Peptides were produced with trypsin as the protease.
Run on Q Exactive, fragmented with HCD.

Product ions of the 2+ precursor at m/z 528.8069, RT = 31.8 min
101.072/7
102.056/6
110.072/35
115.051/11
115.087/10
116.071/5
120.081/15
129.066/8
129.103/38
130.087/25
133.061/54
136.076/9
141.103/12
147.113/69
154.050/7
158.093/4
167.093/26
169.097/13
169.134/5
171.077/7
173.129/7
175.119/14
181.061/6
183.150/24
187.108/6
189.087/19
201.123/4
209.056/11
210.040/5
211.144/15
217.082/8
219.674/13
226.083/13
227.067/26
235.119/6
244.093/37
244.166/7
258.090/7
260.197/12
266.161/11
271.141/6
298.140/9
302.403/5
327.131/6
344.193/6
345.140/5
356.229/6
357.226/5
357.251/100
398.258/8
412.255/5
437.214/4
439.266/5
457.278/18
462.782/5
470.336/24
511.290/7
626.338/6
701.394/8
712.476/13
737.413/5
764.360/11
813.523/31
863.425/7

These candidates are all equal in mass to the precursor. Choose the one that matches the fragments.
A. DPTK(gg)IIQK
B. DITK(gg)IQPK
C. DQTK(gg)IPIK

DQTK(gg)IPIK, candidate C.

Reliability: 99%
Marked peaks: 101.072 imm Q | 129.103 y1-H2O+ | 130.087 y1-NH3+ | 147.113 y1+ | 183.150 internal IP-CO | 211.144 internal IP | 226.083 b2-H2O+ | 227.067 b2-NH3+ | 244.093 b2+ | 260.197 y2+ | 327.131 b3-H2O+ | 344.193 internal TK(gg) | 345.140 b3+ | 356.229 internal K(gg)I | 357.251 y3+ | 398.258 y6-H2O++ | 439.266 internal TK(gg)I-H2O | 457.278 internal TK(gg)I | 462.782 y7-NH3++ | 470.336 y4+ | 712.476 y5+ | 813.523 y6+